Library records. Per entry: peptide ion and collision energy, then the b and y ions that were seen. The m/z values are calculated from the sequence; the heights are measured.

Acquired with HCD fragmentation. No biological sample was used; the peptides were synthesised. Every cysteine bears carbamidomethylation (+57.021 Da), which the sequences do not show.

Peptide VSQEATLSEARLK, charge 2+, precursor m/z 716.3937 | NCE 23
147.113=110 "y1"
260.197=160 "y2"
315.166=90 "b3"
416.298=150 "y3"
444.209=300 "b4"
487.335=230 "y4"
494.793=50 "y9^2"
515.246=210 "b5"
559.314=80 "y10^2"
586.799=160 "b11^2"
616.294=100 "b6"
616.378=190 "y5"
623.344=809 "y11^2"
643.341=100 "b12^2"
666.859=989 "y12^2"
703.410=999 "y6"
729.378=150 "b7"
816.494=460 "y7"
917.541=859 "y8"
988.579=629 "y9"
1117.621=380 "y10"
1172.591=90 "b11"
1245.680=90 "y11"
1285.675=140 "b12"

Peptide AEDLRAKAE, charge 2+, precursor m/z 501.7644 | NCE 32
148.060=460 "y1"
201.087=549 "b2"
219.098=490 "y2"
293.153=20 "b5^2"
316.114=200 "b3"
344.211=529 "y6^2"
347.193=40 "y3"
392.719=160 "b7^2"
401.725=200 "y7^2"
418.230=60 "y4"
428.238=689 "b8^2"
466.246=330 "y8^2"
574.331=180 "y5"
585.299=130 "b5"
656.336=90 "b6"
687.415=410 "y6"
784.431=719 "b7"
802.442=999 "y7"
855.468=150 "b8"
931.484=200 "y8"

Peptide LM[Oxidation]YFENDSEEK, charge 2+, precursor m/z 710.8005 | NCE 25
147.113=30 "y1"
261.127=609 "b2"
276.155=40 "y2"
405.198=10 "y3"
424.190=170 "b3"
492.230=70 "y4"
571.258=30 "b4"
580.741=30 "y9^2"
607.257=40 "y5"
654.258=180 "y10^2"
700.301=20 "b5"
721.300=120 "y6"
850.342=220 "y7"
929.371=10 "b7"
997.411=330 "y8"
1160.474=999 "y9"
1307.510=30 "y10"

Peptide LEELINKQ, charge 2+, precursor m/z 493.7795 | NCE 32
147.076=410 "y1"
243.134=999 "b2"
275.171=609 "y2"
372.177=579 "b3"
389.214=519 "y3"
437.237=340 "y7^2"
485.261=250 "b4"
502.298=320 "y4"
598.345=160 "b5"
615.382=260 "y5"
744.425=440 "y6"
873.468=190 "y7"